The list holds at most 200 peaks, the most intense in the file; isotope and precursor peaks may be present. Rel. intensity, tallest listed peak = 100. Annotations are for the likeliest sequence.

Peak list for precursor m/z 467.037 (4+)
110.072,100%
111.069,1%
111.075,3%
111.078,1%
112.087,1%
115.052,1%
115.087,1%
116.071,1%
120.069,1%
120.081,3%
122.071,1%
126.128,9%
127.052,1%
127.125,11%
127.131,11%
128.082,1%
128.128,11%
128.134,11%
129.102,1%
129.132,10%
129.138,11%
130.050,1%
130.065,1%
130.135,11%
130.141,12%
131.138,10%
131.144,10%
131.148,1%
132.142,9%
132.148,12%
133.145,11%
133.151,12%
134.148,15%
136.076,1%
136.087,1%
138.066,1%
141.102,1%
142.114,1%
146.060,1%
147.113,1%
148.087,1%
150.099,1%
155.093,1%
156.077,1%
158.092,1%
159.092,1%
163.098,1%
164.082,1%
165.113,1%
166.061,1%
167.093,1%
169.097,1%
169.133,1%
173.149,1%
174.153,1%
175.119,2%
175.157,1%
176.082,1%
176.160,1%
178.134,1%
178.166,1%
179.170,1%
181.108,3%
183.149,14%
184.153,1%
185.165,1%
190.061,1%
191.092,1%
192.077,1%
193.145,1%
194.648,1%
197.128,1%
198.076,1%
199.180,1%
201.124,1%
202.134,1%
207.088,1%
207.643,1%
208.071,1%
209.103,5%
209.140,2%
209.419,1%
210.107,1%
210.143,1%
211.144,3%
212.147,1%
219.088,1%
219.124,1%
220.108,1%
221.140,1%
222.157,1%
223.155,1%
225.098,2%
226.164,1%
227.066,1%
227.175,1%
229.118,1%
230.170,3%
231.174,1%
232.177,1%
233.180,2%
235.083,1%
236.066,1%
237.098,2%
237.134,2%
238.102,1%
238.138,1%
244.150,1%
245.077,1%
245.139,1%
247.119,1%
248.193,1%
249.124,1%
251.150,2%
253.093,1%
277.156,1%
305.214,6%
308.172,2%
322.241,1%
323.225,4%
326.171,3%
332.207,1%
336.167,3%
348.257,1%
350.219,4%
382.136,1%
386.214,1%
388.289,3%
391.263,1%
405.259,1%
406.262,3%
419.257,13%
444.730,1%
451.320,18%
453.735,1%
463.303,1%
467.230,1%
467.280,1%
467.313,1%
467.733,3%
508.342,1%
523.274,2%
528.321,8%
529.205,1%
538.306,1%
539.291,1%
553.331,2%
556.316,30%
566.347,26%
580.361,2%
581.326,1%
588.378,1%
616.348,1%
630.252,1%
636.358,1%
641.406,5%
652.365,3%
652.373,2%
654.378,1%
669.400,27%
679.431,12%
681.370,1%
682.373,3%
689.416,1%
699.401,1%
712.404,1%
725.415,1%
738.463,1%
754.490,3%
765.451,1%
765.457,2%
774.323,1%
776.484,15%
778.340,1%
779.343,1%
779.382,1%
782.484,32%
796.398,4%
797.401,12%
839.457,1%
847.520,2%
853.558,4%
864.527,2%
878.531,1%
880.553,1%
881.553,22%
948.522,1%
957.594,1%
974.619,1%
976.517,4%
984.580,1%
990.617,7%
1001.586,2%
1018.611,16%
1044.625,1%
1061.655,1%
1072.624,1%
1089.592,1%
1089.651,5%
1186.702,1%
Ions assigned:
mz,ion
451.32,y1
226.16,y1²⁺
566.35,y2
679.43,y3
776.48,y4
847.52,y5
984.58,y6
419.26,b1
556.32,b2
669.40,b3
782.48,b4
881.55,b5
1018.61,b6
1089.65,b7
1186.70,b8
538.31,b2-H2O
539.29,b2-NH3
652.37,b3-NH3
765.46,b4-NH3
864.53,b5-NH3
1001.59,b6-NH3
1072.62,b7-NH3
699.40,b10-NH3²⁺
391.26,a1
528.32,a2
641.41,a3
754.49,a4
853.56,a5
990.62,a6
1061.66,a7
141.10,internal-AP-CO
169.10,internal-AP
181.11,internal-HA-CO
183.15,internal-PL-CO
199.18,internal-LL-CO
201.12,internal-LD-CO
209.10,internal-HA
209.14,internal-VH-CO
211.14,internal-PL
223.16,internal-HL-CO
227.18,internal-LL
229.12,internal-LD
237.13,internal-VH
251.15,internal-HL
308.17,internal-VHA
326.17,internal-PLD
350.22,internal-LVH
463.30,internal-HLLV
110.07,immonium H
305.21,intact tag
126.13,reporter
127.13,reporter
127.13,reporter
128.13,reporter
128.13,reporter
129.13,reporter
129.14,reporter
130.14,reporter
130.14,reporter
131.14,reporter
131.14,reporter
131.15,reporter
132.14,reporter
132.15,reporter
133.15,reporter
133.15,reporter
134.15,reporter
111.08,immonium H isotope
184.15,internal-PL-CO isotope
210.11,internal-HA isotope
210.14,internal-VH-CO isotope
212.15,internal-PL isotope
238.14,internal-VH isotope
Candidate peptides:
#1 [TMTpro]-NHLLVHAPLDK[TMTpro]	almost certain
Chemical formula: C73[13C]14H143N19[15N]4O21 | Monoisotopic mass: 1864.1180 Da | Bonds covered: 10 of 10 | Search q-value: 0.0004 | Protein match: ATP-citrate synthase (ACLY, A0A9F2N4B9) | Organism: Python bivittatus

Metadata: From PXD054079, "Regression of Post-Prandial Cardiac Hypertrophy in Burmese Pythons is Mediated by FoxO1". The sample was prepared from Python bivittatus. Experimental condition: material: heart ventricle tissue; mixed: pooled feeding timepoints (TMT multiplex). The enzyme used for digestion was trypsin. Run on Q Exactive HF-X. Note that fragments of known charge are reported as if singly charged.